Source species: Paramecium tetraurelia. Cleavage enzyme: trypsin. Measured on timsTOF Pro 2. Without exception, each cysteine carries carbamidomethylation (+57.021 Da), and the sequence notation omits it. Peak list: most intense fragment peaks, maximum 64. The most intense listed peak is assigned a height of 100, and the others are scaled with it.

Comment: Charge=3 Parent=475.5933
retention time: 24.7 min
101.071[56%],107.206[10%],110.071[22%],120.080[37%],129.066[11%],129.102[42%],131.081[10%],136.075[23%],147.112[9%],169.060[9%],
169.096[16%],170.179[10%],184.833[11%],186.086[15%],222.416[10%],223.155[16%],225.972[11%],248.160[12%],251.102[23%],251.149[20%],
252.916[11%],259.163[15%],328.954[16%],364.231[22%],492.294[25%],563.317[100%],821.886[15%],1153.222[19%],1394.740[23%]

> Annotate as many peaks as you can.
Imm-Q 101.071
Imm-H 110.071
Imm-F 120.080
y1-H2O 129.102
y1 147.112
internal PA 169.096
internal QG 186.086
a2 223.155
y2 248.160
b2 251.149
b3 364.231
b4 492.294
y5 563.317

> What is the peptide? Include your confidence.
{"HIIQQGGQPAFTK": 0.99}

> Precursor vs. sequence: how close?
m/z calculated: 475.5930. Resulting error: +0.6 ppm.

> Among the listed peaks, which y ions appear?
y1, y2 and y5.

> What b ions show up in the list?
b2, b3 and b4.

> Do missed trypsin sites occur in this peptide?
There are none.